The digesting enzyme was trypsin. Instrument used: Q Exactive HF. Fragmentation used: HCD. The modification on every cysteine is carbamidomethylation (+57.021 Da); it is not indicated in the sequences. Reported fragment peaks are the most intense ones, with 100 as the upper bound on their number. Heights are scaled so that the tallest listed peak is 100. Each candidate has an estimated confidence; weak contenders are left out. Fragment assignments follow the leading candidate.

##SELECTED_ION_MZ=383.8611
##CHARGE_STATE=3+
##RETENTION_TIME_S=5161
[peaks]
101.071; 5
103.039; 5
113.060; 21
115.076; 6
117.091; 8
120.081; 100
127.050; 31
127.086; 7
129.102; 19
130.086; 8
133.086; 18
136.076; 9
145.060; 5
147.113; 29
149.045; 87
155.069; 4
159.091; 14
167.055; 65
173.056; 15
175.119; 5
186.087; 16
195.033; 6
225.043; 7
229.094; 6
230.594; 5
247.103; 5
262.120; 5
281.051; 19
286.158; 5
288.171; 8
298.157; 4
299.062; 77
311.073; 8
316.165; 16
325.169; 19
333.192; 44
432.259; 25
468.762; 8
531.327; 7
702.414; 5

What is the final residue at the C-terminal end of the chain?
Lysine (K).

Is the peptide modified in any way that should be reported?
The answer is no.

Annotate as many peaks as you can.
y1 +K at 147.113, y2 +W at 333.192, y3 +V at 432.259, y4 +V at 531.327, b2 +GD at 173.056, y1-H2O at 129.102, y1-NH3 at 130.086, y2-NH3 at 316.165, a2 at 145.060, immonium Q at 101.071, immonium F at 120.081, immonium W at 159.091

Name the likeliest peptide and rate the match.
GDGQFNVVWK, 0.99